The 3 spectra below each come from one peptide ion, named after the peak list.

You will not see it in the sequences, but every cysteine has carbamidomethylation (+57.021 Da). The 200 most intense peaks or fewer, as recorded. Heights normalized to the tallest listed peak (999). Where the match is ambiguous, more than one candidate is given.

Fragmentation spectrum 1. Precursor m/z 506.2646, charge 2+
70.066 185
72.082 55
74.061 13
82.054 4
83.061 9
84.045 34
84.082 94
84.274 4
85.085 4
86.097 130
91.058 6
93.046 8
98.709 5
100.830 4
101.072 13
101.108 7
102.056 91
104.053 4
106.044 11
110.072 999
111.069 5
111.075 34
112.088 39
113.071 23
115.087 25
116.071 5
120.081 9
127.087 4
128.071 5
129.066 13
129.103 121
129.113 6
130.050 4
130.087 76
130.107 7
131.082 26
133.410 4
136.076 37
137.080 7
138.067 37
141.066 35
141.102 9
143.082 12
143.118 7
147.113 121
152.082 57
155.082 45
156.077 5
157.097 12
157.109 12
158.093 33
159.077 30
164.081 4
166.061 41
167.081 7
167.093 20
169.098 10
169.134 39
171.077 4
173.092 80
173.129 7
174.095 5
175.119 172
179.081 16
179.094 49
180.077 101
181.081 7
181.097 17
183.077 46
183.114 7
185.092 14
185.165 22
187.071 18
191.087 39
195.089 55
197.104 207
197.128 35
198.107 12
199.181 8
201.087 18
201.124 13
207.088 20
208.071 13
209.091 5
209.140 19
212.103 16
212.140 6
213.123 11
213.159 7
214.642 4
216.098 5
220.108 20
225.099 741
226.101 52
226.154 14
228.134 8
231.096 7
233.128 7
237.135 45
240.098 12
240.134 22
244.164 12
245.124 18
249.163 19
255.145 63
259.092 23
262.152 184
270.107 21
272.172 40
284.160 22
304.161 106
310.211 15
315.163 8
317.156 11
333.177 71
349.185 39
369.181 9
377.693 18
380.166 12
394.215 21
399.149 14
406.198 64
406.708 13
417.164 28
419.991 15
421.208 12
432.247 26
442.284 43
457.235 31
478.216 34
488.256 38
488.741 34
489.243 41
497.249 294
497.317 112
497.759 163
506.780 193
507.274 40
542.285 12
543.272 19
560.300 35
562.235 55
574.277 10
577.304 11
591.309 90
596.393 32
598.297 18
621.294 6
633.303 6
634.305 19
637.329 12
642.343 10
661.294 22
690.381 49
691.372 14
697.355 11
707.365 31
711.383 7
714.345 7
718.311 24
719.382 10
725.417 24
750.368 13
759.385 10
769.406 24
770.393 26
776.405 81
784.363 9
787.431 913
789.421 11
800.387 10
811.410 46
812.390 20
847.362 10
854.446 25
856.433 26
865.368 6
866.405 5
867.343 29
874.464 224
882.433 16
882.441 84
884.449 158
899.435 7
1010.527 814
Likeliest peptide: HSPVLSESR
Estimated probability: 99%
Peak annotations: 175.12: y1, 262.15: y2, 591.31: y5, 690.38: y6, 787.43: y7, 394.22: y7 2+, 874.46: y8, 225.10: b2, 157.11: y1-H2O, 158.09: y1-NH3, 245.12: y2-NH3, 207.09: b2-H2O, 197.10: a2, 157.10: SP-CO internal, 167.08: SP-H2O internal, 169.13: PV-CO internal, 173.13: LS-CO internal, 183.11: LS-H2O internal, 185.09: SP internal, 185.17: VL-CO internal, 197.13: PV internal, 201.12: LS internal, 213.16: VL internal, 284.16: SPV internal, 310.21: PVL internal, 70.07: immonium P, 72.08: immonium V, 84.05: immonium E-H2O, 86.10: immonium L/I, 102.06: immonium E, 110.07: immonium H, 112.09: immonium R-NH3, 129.11: immonium R, 111.08: immonium H 13C, 198.11: a2 13C, 226.10: b2 13C

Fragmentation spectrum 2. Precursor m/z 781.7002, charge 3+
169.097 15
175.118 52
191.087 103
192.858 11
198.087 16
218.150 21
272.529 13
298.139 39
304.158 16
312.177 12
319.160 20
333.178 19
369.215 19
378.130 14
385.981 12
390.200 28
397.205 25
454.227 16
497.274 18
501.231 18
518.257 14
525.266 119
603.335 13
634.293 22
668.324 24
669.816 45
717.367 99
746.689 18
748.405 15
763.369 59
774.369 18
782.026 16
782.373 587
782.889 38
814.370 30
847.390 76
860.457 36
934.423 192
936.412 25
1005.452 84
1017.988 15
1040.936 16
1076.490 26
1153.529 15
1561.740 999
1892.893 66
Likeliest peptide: APEVQPSTGTGGANAASGGSQQAGDK
Estimated probability: 90%
Peak annotations: 319.16: y3, 390.20: y4, 518.26: y5, 847.39: y9, 934.42: y10, 1005.45: y11, 1076.49: y12, 169.10: b2, 298.14: b3, 397.21: b4, 525.27: b5, 1153.53: b13, 501.23: y5-NH3, 369.22: a4, 497.27: a5, 454.23: PEVQ internal

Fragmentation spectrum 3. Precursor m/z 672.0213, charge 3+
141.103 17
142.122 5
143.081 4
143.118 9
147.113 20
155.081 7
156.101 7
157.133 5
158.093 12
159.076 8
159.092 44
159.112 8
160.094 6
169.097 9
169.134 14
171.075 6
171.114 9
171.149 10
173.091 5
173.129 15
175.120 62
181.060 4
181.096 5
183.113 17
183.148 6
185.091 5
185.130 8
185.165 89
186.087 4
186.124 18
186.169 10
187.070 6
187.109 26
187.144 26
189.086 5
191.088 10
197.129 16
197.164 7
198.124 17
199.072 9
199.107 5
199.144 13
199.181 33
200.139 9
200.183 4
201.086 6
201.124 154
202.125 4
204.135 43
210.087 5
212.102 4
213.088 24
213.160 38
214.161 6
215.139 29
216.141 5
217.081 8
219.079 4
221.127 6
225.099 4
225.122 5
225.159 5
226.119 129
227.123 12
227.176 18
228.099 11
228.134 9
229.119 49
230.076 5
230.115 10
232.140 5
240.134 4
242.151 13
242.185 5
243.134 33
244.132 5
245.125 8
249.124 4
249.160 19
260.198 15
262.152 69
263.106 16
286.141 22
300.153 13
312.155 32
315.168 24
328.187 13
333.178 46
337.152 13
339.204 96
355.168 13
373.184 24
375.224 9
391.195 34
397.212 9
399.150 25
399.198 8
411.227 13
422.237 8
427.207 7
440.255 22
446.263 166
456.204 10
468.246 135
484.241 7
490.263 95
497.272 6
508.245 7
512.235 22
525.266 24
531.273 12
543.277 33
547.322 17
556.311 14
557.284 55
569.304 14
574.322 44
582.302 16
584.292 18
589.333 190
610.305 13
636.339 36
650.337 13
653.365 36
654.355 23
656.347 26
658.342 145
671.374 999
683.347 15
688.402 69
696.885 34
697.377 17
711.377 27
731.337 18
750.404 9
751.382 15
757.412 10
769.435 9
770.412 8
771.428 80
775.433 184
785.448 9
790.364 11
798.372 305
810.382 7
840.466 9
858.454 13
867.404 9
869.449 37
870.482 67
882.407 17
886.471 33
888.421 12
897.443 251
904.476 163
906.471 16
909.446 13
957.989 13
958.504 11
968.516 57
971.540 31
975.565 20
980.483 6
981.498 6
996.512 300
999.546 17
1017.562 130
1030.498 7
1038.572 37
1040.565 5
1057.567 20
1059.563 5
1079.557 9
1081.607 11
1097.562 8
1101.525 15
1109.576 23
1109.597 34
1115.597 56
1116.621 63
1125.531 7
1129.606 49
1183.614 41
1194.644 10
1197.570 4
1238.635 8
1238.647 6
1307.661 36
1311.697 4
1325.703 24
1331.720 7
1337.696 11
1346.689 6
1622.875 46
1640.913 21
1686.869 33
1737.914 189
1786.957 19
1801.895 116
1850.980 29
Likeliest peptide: TDRPVNDVVIESVVVESR isolated at M+1
Estimated probability: 90%
Peak annotations: 175.12: y1, 262.15: y2, 391.20: y3, 490.26: y4, 589.33: y5, 688.40: y6, 775.43: y7, 904.48: y8, 1017.56: y9, 1116.62: y10, 217.08: b2, 373.18: b3, 569.30: b5, 683.35: b6, 798.37: b7, 897.44: b8, 996.51: b9, 1109.60: b10, 1238.64: b11, 1622.88: b15, 158.09: y1-NH3, 245.13: y2-NH3, 886.47: y8-H2O, 999.55: y9-H2O, 199.07: b2-H2O, 1307.66: b12-H2O, 189.09: a2, 869.45: a8, 968.52: a9, 1081.61: a10, 159.11: SV-CO internal, 169.10: SV-H2O internal, 169.13: PV-CO internal, 171.15: VV-CO internal, 185.17: VI-CO internal, 187.11: SV internal, 197.13: PV internal, 199.14: VV internal, 201.12: VE-CO internal, 213.16: VI internal, 215.14: IE-CO internal, 225.12: IE-H2O internal, 229.12: VE internal, 230.08: ND internal, 243.13: IE internal, 328.19: VVE internal, 525.27: PVNDV internal, 186.17: VI-CO internal 13C, 202.13: VE-CO internal 13C, 214.16: VI internal 13C, 216.14: IE-CO internal 13C

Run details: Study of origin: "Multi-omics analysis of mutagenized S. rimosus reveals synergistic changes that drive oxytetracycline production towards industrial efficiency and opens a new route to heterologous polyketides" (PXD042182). Sample: Streptomyces rimosus subsp. rimosus. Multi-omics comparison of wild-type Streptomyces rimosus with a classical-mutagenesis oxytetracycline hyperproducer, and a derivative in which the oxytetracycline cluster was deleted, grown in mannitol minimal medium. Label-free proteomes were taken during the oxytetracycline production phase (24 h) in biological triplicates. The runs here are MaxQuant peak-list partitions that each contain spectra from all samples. Digestion: trypsin. Spectrometer: Q Exactive HF. Fragment peaks have been charge-reduced to 1+ wherever their charge could be determined.